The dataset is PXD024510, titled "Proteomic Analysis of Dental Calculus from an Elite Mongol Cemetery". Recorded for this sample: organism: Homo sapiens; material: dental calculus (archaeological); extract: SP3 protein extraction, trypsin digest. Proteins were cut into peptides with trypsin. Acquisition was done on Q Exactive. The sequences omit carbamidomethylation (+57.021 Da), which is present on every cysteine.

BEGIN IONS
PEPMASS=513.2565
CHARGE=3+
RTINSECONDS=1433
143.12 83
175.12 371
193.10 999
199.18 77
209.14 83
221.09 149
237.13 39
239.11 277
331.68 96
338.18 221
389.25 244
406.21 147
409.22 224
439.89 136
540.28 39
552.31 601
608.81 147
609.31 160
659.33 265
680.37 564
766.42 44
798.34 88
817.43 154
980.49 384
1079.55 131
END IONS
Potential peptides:
* GYTHVYHQYTIR (confidence 99%)
Molecular formula: C71H100N20O19; Monoisotopic mass: 1536.7474 Da; Precursor error: +0.2 ppm; Termini: one end was not made by the enzyme
Ion assignments:
ion	m/z
y1	175.12
y3	389.25
y4	552.31
y5	680.37
y6	817.43
y6^2+	409.22
y7	980.49
y8	1079.55
y8^2+	540.28
y9^2+	608.81
y9^3+	406.21
y10^2+	659.33
y10^3+	439.89
b2	221.09
y5-H2O^2+	331.68
a2	193.10
HV-CO internal	209.14
HV internal	237.13
TH internal	239.11
THV internal	338.18
y9^2+ iso1	609.31